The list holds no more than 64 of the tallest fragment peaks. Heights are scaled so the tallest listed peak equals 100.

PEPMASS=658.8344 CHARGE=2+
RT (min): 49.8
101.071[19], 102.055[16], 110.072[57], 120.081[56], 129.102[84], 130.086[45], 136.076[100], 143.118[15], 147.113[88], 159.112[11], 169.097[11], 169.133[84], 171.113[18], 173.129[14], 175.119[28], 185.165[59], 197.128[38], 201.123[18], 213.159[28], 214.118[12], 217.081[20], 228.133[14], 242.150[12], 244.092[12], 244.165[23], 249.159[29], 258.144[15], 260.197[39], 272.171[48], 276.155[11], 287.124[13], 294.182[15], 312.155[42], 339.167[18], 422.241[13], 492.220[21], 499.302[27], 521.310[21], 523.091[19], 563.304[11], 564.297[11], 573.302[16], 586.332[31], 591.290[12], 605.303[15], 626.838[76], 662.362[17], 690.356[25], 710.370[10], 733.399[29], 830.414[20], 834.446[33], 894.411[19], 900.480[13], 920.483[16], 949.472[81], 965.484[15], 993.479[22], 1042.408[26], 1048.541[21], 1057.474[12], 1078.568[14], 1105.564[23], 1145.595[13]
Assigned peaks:
147.113  y1
260.197  y2
591.290  b5
690.356  b6
894.411  b8
1057.474  b9
129.102  y1-H2O
130.086  y1-NH3
830.414  b8-CH4SO
993.479  b9-CH4SO
662.362  a6
626.838  parent-CH4SO 2+
102.055  imm(E)
120.081  imm(F)
136.076  imm(Y)
Ranked matches:
- RAESFVM[Oxidation]GYLK [confident, 99%]
Mods: oxidation on M7 | Precursor error: -4.0 ppm | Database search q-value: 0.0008 | Source protein: RE33833p (RpL7-like, Q8SYU2) | Location: 55-65 | Species: Drosophila melanogaster | Observed mass: 1315.654 Da | Order taken from the database: R1-F5, M7-G8

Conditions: The analysed material came from Drosophila melanogaster. enzyme=trypsin. MS instrument: Q Exactive | fragmentation: HCD.